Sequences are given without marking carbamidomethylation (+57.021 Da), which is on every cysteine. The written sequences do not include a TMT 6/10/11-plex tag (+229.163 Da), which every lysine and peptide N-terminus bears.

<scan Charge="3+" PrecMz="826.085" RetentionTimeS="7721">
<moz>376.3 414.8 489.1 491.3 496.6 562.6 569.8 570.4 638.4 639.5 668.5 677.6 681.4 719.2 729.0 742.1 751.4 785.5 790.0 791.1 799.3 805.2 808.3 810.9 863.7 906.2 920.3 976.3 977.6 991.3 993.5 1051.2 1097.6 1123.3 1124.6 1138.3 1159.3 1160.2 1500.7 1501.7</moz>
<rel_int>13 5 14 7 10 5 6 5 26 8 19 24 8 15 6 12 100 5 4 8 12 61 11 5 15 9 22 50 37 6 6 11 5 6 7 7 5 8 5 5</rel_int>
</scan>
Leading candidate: DQAHFYFSQM[Oxidation]PQIFDK 99%
Modifications: oxidation on M10; Molecular formula: C109[13C]8H168N24[15N]2O31S; Bonds covered: 11 of 15; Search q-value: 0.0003; Protein match: Cdc42-interacting protein 4 (TRIP10, Q15642); Observed mass: 2475.233 Da
Peak identities: y1 at 376.3, b5++ at 414.8, y6++ at 489.1, y2 at 491.3, b6++ at 496.6, b7++ at 569.8, y3 at 638.4, y3 iso1 at 639.5, b9-H2O++ at 668.5, b9++ at 677.6, b4 at 681.4, b10-H2O++ at 742.1, y4 at 751.4, b11++ at 799.3, b12++ at 863.7, b13++ at 920.3, b15++ at 1051.2, b10 at 1500.7, b10 iso1 at 1501.7

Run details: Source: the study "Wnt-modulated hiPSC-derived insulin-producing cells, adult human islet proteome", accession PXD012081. Organism: Homo sapiens. Conditions of this sample: run type: fraction series; material: hiPSC-derived pancreatic endocrine cells and adult pancreatic islets (mixed in TMT pool); extract: basic pH reversed-phase peptide fraction. The digest was prepared with trypsin. Fragmentation by CID; spectra measured on Orbitrap Fusion. Fragment tolerance: 0.5 m/z.